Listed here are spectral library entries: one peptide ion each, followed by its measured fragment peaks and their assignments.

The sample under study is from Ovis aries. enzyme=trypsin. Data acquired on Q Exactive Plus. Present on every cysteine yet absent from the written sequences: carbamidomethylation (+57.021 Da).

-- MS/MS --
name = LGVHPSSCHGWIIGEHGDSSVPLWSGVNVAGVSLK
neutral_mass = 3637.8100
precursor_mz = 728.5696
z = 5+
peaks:
253.093; 10
260.197; 8 y_2
271.140; 8 internal-GVN
313.127; 10
337.187; 11
347.229; 37 y_3
379.245; 22 a_4
397.224; 9 internal-PLW
407.240; 45 b_4
446.299; 9 y_4
474.230; 8
488.227; 7 b_9 2+
503.319; 46 y_5
516.737; 15 b_10 2+
574.356; 100 y_6
595.780; 12
609.777; 17 b_11 2+
610.267; 11
647.302; 11 b_18 3+
666.319; 12 b_12 2+
673.424; 36 y_7
676.311; 13 b_19 3+
693.315; 27
699.318; 49
705.320; 17 b_20 3+
719.389; 7
723.337; 10
732.341; 24
738.345; 8 b_21 3+
770.442; 8 y_8-NH3
787.467; 93 y_8
798.438; 8 y_16-NH3 2+
838.384; 9 b_8
882.447; 10
883.451; 17
884.439; 13
884.922; 7
886.541; 17 y_9
943.558; 54 y_10
970.445; 13 b_18 2+
975.444; 8 b_9
995.532; 8
996.538; 17
1007.568; 40
1013.577; 8
1030.591; 62 y_11
1032.622; 10
1039.472; 18
1048.476; 48 b_20-H2O 2+
1057.481; 20 b_20 2+
1084.012; 9
1093.015; 22
1098.009; 61 b_21-H2O 2+
1107.014; 59 b_21 2+
1124.594; 13
1198.588; 8
1203.690; 69
1212.086; 24 b_23 2+
1216.671; 15 y_12
1331.634; 10 b_12
1444.718; 13 b_13
1630.780; 10 b_15
1788.777; 7
1806.783; 8
Chance of being right: 99%

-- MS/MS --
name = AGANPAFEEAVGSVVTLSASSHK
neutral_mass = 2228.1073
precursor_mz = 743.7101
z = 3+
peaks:
155.081; 9
159.091; 8
165.102; 9
169.097; 10
175.119; 10
186.088; 12
187.144; 100
200.102; 10 b_3
215.139; 22
226.118; 9
227.102; 11
232.140; 14
269.124; 10
284.171; 11 y_2
314.145; 12 b_4
316.166; 9 internal-PAF
340.189; 9
345.104; 15
348.137; 17
355.161; 17
394.171; 8 b_5-NH3
445.206; 11 internal-PAFE
458.242; 11
465.208; 11 b_6-NH3
468.244; 11
510.749; 10
529.273; 14 y_5
574.250; 9 internal-PAFEE
601.355; 10
616.304; 45 y_6
645.287; 18 internal-PAFEEA
657.894; 9
661.347; 12
702.313; 8
714.439; 11
727.435; 32
729.385; 25 y_7
758.424; 17
779.952; 28
795.362; 10
830.436; 57 y_8
836.498; 19
840.522; 9
845.448; 12
870.377; 9
887.387; 9 b_9
929.505; 45 y_9
932.479; 36
934.440; 22
951.032; 13
958.426; 21 b_10
971.520; 11
1000.034; 9
1008.544; 42
1020.491; 29
1028.574; 10 y_10
1045.564; 31
1115.613; 9 y_11
1172.627; 46 y_12
1183.532; 9 b_13-H2O
1201.701; 30
1271.700; 13 y_13
1314.770; 11
1427.846; 8
Chance of being right: 99%